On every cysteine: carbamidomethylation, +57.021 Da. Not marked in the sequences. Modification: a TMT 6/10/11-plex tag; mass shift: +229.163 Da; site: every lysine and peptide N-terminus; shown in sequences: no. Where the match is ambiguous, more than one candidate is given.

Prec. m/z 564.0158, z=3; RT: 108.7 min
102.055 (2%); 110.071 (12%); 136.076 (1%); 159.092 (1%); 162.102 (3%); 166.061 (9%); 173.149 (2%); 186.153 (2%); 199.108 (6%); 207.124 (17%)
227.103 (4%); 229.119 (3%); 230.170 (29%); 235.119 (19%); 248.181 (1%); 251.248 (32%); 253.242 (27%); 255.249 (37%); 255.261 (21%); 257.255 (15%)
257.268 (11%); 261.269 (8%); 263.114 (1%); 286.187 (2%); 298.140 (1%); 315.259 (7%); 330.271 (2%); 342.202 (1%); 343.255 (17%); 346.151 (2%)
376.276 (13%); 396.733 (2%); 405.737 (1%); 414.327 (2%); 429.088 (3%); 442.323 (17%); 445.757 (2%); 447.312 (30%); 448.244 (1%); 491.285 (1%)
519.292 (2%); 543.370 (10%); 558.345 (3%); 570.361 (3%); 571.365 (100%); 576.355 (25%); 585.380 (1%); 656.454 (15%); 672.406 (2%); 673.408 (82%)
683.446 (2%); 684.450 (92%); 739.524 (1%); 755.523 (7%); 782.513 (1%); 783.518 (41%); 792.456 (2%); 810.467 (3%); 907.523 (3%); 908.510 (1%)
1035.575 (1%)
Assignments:
* 376.276 = y1 +K
* 447.312 = y2 +A
* 576.355 = y3 +E
* 673.408 = y4 +P
* 810.467 = y5 +H
* 405.737 = y5^2
* 907.523 = y6 +P
* 343.255 = b1 +L
* 442.323 = b2 +V
* 571.365 = b3 +E
* 684.450 = b4 +L
* 783.518 = b5 +V
* 792.456 = y5-H2O
* 396.733 = y5-H2O^2
* 315.259 = a1
* 414.327 = a2
* 543.370 = a3
* 656.454 = a4
* 755.523 = a5
* 558.345 = prec-NH3^3
* 199.108 = internal-PE-CO
* 207.124 = internal-PH-CO
* 227.103 = internal-PE
* 229.119 = internal-VE
* 235.119 = internal-PH
* 298.140 = internal-PEA
* 342.202 = internal-VEL
* 102.055 = E immonium
* 110.071 = H immonium
* 230.170 = cleaved tag
Peptide matches:
- LVELVPHPEAK 99%
PTMs: only the fixed ones; Formula: C73[13C]8H134N16[15N]2O20; Intensity explained: 74%; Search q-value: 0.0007; Source protein: Crystallin, lambda 1 (A0A3Q2D7C1); Location: 130-140; Organism: Cyprinodon variegatus; Measured neutral mass: 1689.026 Da; Residues the ladder does not order: none

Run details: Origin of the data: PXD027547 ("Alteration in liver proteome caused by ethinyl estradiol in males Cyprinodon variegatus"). Taxonomy: Cyprinodon variegatus. Peptides were produced with trypsin as the protease. Instrument: LTQ Orbitrap Elite.